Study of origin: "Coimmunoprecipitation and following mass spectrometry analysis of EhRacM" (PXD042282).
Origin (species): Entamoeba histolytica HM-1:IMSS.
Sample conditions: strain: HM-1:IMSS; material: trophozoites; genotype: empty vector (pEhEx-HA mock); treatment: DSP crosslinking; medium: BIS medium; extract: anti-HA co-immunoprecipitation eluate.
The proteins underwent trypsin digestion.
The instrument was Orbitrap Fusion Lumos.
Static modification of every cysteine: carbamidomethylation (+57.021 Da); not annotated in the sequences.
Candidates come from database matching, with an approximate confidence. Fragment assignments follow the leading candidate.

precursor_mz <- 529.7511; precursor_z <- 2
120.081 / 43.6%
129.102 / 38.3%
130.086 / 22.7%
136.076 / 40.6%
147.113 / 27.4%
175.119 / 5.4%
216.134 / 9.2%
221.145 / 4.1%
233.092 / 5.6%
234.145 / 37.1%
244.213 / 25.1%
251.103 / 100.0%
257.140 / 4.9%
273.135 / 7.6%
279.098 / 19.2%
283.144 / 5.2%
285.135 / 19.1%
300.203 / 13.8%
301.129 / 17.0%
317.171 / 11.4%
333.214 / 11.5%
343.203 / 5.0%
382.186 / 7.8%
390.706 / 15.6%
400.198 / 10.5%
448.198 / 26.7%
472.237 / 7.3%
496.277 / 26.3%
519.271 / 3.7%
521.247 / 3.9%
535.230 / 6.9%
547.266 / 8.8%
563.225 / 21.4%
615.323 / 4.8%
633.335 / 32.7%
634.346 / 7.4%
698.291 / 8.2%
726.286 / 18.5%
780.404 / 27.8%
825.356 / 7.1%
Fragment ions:
y1 +K	147.113
y2 +S	234.145
y3 +V	333.214
y4 +Y	496.277
y5 +H	633.335
y5 2+	317.171
y6 +F	780.404
y6 2+	390.706
y7 2+ +Y	472.237
b2 +DY	279.098
b4 +FH	563.225
b5 +Y	726.286
b6 +V	825.356
y1-H2O	129.102
y1-NH3	130.086
y2-H2O	216.134
y5-H2O	615.323
a2	251.103
a4	535.230
a5	698.291
int FH-CO	257.140
int HY-CO	273.135
int FH	285.135
int HY	301.129
int HYV	400.198
int YFH	448.198
int FHYV	547.266
imm F	120.081
imm Y	136.076
Peptide candidates:
#1 DYFHYVSK (0.99)
PTMs: none | Precursor mass error: +0.7 ppm | Intensity explained: 88% | Backbone bonds with an ion: 7 of 7 | Observed mass: 1057.488 Da | Residues the ladder does not order: none